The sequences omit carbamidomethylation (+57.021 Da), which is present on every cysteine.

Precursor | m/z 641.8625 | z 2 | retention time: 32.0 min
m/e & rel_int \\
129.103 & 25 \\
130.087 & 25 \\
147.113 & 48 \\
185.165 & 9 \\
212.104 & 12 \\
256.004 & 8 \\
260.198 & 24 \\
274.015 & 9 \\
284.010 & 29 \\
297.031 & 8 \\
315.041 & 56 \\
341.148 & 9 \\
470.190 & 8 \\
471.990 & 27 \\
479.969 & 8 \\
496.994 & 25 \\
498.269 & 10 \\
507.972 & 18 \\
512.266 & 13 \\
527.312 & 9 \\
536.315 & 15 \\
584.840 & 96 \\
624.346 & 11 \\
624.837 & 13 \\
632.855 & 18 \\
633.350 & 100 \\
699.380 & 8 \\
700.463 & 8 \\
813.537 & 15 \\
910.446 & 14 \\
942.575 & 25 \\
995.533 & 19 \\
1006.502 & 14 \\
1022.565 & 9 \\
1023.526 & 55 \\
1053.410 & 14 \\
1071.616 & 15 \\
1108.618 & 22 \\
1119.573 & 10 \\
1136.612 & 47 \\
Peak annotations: 129.103 (y1-H2O), 130.087 (y1-NH3), 147.113 (y1), 212.104 (b2), 260.198 (y2), 341.148 (b3), 470.190 (b4), 512.266 (b10(2+)), 536.315 (y10(2+)), 584.840 (y11(2+)), 632.855 (parent-H2O(2+)), 633.350 (parent-NH3(2+)), 813.537 (y8), 910.446 (b9), 942.575 (y9), 995.533 (a10), 1006.502 (b10-NH3), 1023.526 (b10), 1071.616 (y10), 1108.618 (a11), 1119.573 (b11-NH3), 1136.612 (b11)
Hits: {"NPEEIRGGGLLK": "near certain, 99%"}
Molecular formula: C55H95N17O18 | Calculated mass: 1281.7041 Da | Intensity explained: 69% | Cleavages seen: 7 of 11 | Observed mass: 1281.710 Da

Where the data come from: The origin of the sample is Homo sapiens. Enzyme: trypsin. These are HCD spectra.